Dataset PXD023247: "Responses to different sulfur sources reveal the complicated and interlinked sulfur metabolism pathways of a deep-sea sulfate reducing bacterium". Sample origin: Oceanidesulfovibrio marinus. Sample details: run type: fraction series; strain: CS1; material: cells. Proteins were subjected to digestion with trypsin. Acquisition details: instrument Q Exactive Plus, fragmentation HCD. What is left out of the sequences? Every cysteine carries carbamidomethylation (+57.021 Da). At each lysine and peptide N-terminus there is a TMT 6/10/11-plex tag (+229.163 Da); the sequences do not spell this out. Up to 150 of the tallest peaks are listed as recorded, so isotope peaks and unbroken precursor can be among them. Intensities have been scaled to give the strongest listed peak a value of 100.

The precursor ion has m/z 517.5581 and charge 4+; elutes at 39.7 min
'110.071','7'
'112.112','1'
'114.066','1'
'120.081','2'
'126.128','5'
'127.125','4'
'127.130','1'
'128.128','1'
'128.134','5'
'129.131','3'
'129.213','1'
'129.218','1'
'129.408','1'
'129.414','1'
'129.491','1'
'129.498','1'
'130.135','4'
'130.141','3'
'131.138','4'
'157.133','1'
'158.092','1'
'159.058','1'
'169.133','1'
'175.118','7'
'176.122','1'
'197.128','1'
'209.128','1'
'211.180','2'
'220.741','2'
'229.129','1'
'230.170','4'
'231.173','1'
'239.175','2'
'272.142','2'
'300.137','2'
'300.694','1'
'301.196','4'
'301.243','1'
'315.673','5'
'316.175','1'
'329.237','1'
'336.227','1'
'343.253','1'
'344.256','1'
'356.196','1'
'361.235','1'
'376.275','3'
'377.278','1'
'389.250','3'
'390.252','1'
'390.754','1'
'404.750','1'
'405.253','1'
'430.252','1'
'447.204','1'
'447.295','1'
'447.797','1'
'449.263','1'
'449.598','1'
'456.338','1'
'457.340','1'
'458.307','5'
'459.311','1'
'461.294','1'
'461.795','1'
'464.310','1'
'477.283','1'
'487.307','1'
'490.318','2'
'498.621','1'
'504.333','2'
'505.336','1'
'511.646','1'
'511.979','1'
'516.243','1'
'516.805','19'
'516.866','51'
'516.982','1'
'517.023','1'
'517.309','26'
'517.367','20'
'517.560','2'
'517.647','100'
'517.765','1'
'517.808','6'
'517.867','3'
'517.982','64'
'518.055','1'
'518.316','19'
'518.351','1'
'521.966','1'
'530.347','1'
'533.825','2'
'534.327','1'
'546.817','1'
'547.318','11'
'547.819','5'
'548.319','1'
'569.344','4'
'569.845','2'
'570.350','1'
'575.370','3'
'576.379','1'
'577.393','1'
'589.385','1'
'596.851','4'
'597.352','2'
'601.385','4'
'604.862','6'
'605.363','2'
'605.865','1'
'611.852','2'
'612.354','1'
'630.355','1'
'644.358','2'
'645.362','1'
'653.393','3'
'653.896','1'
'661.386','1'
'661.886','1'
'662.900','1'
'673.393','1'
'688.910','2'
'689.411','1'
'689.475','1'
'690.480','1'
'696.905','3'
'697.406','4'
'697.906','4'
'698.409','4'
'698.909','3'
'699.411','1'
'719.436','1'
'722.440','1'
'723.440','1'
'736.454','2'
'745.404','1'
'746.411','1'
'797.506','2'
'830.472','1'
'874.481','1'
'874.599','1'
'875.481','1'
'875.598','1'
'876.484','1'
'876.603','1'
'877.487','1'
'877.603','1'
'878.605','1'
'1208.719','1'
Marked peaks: 376.28 y1; 504.33 y2; 575.37 y3; 722.44 y4; 430.25 y5(2+); 662.90 y10(2+); 719.44 y11(2+); 315.67 b3(2+); 477.28 b6(2+); 533.83 b7(2+); 569.34 b8(2+); 1208.72 b9; 604.86 b9(2+); 673.39 b10(2+); 449.26 b10(3+); 521.97 b12(3+); 487.31 y2-NH3; 517.56 parent(4+); 110.07 imm. H; 120.08 imm. F; 230.17 tag ion; 126.13 reporter ion; 127.13 reporter ion; 127.13 reporter ion; 128.13 reporter ion; 128.13 reporter ion; 129.13 reporter ion; 130.14 reporter ion; 130.14 reporter ion; 131.14 reporter ion; 231.17 tag ion isotope; 316.18 b3(2+) isotope; 377.28 y1 isotope; 449.60 b10(3+) isotope; 505.34 y2 isotope; 534.33 b7(2+) isotope; 569.85 b8(2+) isotope; 570.35 b8(2+) 2nd isotope; 576.38 y3 isotope; 605.36 b9(2+) isotope; 605.87 b9(2+) 2nd isotope; 723.44 y4 isotope
Match: REDIPLLAAHFAQK (0.99)
Mass error: -0.5 ppm | Explained intensity: 16% | Bond coverage: 10 of 13 | Taxon: Oceanidesulfovibrio marinus | Observed mass: 2066.203 Da